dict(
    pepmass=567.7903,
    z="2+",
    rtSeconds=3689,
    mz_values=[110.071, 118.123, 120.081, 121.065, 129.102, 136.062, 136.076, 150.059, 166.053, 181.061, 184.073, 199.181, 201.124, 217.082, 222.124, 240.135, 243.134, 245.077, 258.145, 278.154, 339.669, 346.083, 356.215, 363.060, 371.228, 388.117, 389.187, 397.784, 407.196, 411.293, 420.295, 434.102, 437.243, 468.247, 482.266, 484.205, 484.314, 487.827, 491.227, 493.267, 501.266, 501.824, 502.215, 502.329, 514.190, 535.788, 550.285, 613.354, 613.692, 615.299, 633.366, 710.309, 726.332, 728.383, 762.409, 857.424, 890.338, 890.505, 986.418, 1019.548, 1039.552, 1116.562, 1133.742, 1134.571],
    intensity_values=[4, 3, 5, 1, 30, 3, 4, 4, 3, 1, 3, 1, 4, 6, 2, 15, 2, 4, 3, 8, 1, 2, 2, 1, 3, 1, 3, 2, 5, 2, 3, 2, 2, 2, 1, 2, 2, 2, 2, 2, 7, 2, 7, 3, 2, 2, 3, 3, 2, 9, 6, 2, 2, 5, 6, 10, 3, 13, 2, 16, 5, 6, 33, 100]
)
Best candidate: DEKELIEKM
Match confidence: 0.99
Monoisotopic mass: 1133.5638 Da | Matched intensity: 55% | Cleavages seen: 8 of 8 | Source protein: ADP-ribosylation factor-like protein 8A (ARL8A, Q96BM9) | Stretches of unproven order: none
Annotation: y1+ at 150.06, a2+ at 217.08, b2+ at 245.08, y2+ at 278.15, int(KEL) at 371.23, y3-H2O+ at 389.19, y3+ at 407.20, y7-NH3++ at 437.24, b4-H2O+ at 484.21, int(KELI) at 484.31, b8++ at 493.27, y8-H2O++ at 501.27, b4+ at 502.22, b5+ at 615.30, y5+ at 633.37, b6+ at 728.38, y6+ at 762.41, b7+ at 857.42, y7+ at 890.51, y8+ at 1019.55, p+ at 1134.57

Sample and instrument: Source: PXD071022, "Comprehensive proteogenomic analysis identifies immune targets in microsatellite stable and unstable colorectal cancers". Biological source: Homo sapiens. Sample conditions: material: primary tumor tissue (rectum); clinical group: rectum adenocarcinoma; extract: HLA class I peptides (W6/32 immunoprecipitation). There was no protease digestion in this experiment. The mass spectrometer used for acquisition was Orbitrap Ascend.